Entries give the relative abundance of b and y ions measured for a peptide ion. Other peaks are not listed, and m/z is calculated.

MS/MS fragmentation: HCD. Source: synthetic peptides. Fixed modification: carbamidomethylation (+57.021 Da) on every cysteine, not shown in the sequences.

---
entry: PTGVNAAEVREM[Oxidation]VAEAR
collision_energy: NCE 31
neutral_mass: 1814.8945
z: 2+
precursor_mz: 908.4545
productMz: [246.156, 175.119, 1124.569, 1570.753, 355.198, 995.527, 256.129, 740.357, 199.108, 538.779, 540.278, 545.304, 446.236, 469.241, 821.382, 821.399, 611.315, 674.338, 839.426, 692.340, 375.199, 785.880, 859.928, 1076.552, 1641.790, 809.404, 977.483, 636.306, 638.819, 1370.673, 780.894, 1441.710, 603.301, 731.359, 685.840]
intensity: [999, 365, 131, 129, 122, 116, 113, 78, 74, 68, 61, 57, 56, 49, 48, 48, 40, 39, 37, 33, 32, 31, 31, 29, 25, 21, 16, 15, 15, 14, 12, 12, 11, 10, 10]
ion: ["y2", "y1", "b11", "b15", "b4", "b10", "b3", "b8", "b2", "y9^2", "b6", "y5", "y4", "b5", "y7", "b16^2", "b7", "y12^2", "b9", "y6", "y3", "b15^2", "y16^2", "y9", "b16", "y15^2", "y8", "b12^2", "y11^2", "b13", "y14^2", "b14", "y10^2", "y13^2", "b13^2"]

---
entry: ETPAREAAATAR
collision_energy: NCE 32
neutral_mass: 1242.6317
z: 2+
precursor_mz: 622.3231
productMz: [557.802, 175.119, 507.278, 689.358, 1069.527, 560.315, 897.442, 998.490, 231.098, 826.405]
intensity: [999, 411, 221, 220, 182, 148, 131, 90, 80, 53]
ion: ["y11^2", "y1", "y10^2", "y7", "b11", "y6", "b9", "b10", "b2", "b8"]

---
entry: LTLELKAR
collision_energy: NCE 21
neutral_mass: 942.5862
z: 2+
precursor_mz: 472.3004
productMz: [365.235, 415.758, 729.462, 215.139, 616.378, 487.335, 374.251, 457.266, 246.156, 830.509, 175.119, 570.350, 308.692, 769.482, 328.223, 698.445, 244.171]
intensity: [999, 728, 460, 395, 314, 298, 155, 127, 93, 90, 51, 35, 28, 21, 19, 11, 7]
ion: ["y6^2", "y7^2", "y6", "b2", "y5", "y4", "y3", "b4", "y2", "y7", "y1", "b5", "y5^2", "b7", "b3", "b6", "y4^2"]

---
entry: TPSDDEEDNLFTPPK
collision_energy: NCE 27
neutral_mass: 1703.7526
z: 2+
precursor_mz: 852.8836
productMz: [341.218, 802.360, 1506.659, 442.266, 199.108, 244.166, 1304.600, 1060.531, 1419.627, 1189.573, 931.488, 1364.549, 401.167, 589.334, 1263.501, 516.194, 816.461, 889.306, 286.140, 645.236, 1116.433]
intensity: [999, 420, 226, 146, 138, 133, 121, 116, 103, 76, 75, 75, 72, 62, 57, 51, 51, 42, 32, 29, 27]
ion: ["y3", "y14^2", "y13", "y4", "b2", "y2", "y11", "y9", "y12", "y10", "y8", "b12", "b4", "y5", "b11", "b5", "y7", "b8", "b3", "b6", "b10"]